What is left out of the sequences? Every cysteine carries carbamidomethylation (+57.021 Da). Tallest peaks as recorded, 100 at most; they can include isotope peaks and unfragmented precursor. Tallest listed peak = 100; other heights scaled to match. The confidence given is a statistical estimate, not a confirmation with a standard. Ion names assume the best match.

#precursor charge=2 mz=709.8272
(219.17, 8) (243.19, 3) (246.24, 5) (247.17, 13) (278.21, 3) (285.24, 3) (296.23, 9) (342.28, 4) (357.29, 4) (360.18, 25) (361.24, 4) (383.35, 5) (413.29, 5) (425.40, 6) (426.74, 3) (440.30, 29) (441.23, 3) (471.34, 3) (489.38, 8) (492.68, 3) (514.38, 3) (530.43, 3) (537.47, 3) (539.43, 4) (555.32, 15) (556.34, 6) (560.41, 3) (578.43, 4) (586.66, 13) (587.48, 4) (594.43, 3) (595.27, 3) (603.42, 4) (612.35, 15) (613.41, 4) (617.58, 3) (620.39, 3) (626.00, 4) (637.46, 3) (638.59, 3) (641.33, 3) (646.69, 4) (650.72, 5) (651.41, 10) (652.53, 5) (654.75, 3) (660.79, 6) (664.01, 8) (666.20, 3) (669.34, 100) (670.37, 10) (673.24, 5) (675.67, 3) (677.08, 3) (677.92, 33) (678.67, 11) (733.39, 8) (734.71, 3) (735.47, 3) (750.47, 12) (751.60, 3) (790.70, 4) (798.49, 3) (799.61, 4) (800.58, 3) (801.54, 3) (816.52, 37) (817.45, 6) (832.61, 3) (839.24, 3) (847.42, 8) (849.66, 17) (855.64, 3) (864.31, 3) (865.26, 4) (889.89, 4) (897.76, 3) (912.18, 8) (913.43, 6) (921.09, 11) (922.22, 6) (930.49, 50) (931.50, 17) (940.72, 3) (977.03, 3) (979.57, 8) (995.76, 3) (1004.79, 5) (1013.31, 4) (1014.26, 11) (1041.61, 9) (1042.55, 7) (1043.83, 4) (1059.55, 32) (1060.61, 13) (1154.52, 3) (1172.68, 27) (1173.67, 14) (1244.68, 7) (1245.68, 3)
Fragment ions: 246.24 (y2) | 383.35 (y3) | 440.30 (y4) | 555.32 (y5) | 612.35 (y6) | 669.34 (y7) | 816.52 (y8) | 930.49 (y9) | 1059.55 (y10) | 1172.68 (y11) | 247.17 (b2) | 360.18 (b3) | 489.38 (b4) | 603.42 (b5) | 750.47 (b6) | 979.57 (b9) | 1244.68 (b12) | 594.43 (y6-H2O) | 651.41 (y7-H2O) | 798.49 (y8-H2O) | 1041.61 (y10-H2O) | 342.28 (b3-H2O) | 471.34 (b4-H2O) | 733.39 (b6-NH3) | 847.42 (b8-NH3) | 219.17 (a2) | 361.24 (b3 13C) | 441.23 (y4 13C) | 556.34 (y5 13C) | 613.41 (y6 13C) | 652.53 (y7-H2O 13C) | 670.37 (y7 13C) | 751.60 (b6 13C) | 817.45 (y8 13C) | 931.50 (y9 13C) | 1060.61 (y10 13C) | 1173.67 (y11 13C) | 1245.68 (b12 13C)
First choice: M(ox)VLENFGGDGHAR (99%)
Modifications: oxidation on M1
Explained intensity: 63%
Measured neutral mass: 1417.640 Da

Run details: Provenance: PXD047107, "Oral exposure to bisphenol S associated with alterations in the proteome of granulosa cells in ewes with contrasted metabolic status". Sample origin: Ovis aries. Sample conditions: strain: Ile-de-France; material: granulosa cells from preovulatory follicles; fraction: gel band 1. Proteins were proteolysed with trypsin. Tandem mass spectra were obtained on LTQ Orbitrap Velos. Fragment m/z values are accurate only to about 0.5.